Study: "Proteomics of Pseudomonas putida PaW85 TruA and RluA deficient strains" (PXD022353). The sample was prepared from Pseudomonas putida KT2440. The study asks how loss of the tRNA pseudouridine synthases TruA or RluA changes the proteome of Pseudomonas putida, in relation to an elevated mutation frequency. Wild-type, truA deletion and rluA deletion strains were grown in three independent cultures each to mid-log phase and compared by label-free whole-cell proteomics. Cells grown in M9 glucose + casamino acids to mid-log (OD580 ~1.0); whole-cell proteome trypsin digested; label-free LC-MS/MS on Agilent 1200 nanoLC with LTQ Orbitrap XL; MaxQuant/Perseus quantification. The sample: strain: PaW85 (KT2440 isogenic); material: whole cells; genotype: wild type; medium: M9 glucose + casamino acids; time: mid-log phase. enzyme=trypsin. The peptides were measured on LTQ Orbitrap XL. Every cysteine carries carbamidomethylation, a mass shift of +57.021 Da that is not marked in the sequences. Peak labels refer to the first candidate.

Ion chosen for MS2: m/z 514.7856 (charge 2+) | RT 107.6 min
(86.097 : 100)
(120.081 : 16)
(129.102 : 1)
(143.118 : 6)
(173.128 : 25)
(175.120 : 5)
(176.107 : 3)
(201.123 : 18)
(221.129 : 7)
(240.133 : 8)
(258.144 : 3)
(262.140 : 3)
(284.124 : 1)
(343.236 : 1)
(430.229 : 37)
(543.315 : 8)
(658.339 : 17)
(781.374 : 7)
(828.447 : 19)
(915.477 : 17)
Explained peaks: imm(L/I) = 86.097; y1-H2O = 129.102; a2 = 173.128; b2 = 201.123; b3-H2O = 240.133; b3 = 258.144; y2 = 262.140; int(PAD) = 284.124; y4 = 430.229; y5 = 543.315; y6 = 658.339; y8 = 828.447; y9 = 915.477
Peptide call: LSGIDLPADK
Probability: 0.99
PTMs: none; Monoisotopic mass: 1027.5550 Da; Precursor mass error: +1.6 ppm; Matched intensity: 85%; Bonds covered: 7 of 9; Protein match: oligopeptidase A (prlC, Q88RN3); Organism: Pseudomonas putida; Precursor neutral mass: 1027.557 Da